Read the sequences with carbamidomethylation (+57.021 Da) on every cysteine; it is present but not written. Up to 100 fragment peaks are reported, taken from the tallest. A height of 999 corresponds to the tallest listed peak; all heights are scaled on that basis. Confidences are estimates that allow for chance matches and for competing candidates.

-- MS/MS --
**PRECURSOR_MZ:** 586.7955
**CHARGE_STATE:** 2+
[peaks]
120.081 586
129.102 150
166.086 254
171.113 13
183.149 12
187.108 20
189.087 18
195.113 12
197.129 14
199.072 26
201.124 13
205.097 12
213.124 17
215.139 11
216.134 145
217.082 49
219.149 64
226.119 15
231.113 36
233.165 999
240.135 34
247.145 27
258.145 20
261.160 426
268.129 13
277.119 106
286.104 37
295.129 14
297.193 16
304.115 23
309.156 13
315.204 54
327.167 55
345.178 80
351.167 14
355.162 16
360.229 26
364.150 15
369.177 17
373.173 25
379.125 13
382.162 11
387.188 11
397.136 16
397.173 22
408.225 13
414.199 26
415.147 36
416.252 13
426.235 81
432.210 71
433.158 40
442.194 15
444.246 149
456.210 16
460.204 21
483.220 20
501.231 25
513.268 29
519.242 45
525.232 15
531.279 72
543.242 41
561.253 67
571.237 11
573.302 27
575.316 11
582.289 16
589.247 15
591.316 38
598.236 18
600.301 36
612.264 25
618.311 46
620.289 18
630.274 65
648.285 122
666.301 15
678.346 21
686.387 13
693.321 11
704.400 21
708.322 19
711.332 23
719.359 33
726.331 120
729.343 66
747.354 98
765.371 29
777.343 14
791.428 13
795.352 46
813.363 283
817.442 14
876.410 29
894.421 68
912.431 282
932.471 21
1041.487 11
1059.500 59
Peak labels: 120.08 immonium F, 166.09 y1+, 187.11 VS internal, 189.09 ES-CO internal, 199.07 ES-H2O internal, 216.13 SK internal, 217.08 ES internal, 219.15 FV-CO internal, 233.17 a2+, 240.14 KE-H2O internal, 247.15 FV internal, 258.15 KE internal, 261.16 b2+, 277.12 y2-H2O+, 286.10 ESS-H2O internal, 295.13 y2+, 297.19 VSK-H2O internal, 304.12 ESS internal, 315.20 VSK internal, 327.17 SKE-H2O internal, 345.18 SKE internal, 360.23 b3+, 364.15 y3-H2O+, 382.16 y3+, 432.21 SKES internal, 433.16 ESSE internal, 444.25 VSKE internal, 598.24 y5+, 686.39 b6-H2O+, 704.40 b6+, 708.32 y6-H2O+, 726.33 y6+, 791.43 b7+, 795.35 y7-H2O+, 813.36 y7+, 894.42 y8-H2O+, 912.43 y8+, 1041.49 y9-H2O+, 1059.50 y9+
Putative peptide: LFVSKESSEF (confident)
Chemical formula: C54H81N11O18
Calculated monoisotopic mass: 1171.5761 Da
Precursor mass error: +0.3 ppm
Intensity explained: 71%
Protein: Protein disulfide-isomerase 2 (pdi-2, Q17770)
Residues: 255-264
Order not fixed by the main ion series: none

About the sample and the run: Biological source: Caenorhabditis elegans. Experimental condition: strain: syp-4::ha(ie29); gfp::cosa-1(meIs8); genotype: HA-tagged SYP-4, GFP-tagged COSA-1; material: meiotic nuclei from germline; time: young adult (48 hours after L1); medium: peptone-enriched nematode growth medium with E. coli OP50; treatment: bait: anti-HA antibody (SYP-4::HA); extract: anti-HA immunoprecipitation, in-gel digestion. enzyme=chymotrypsin.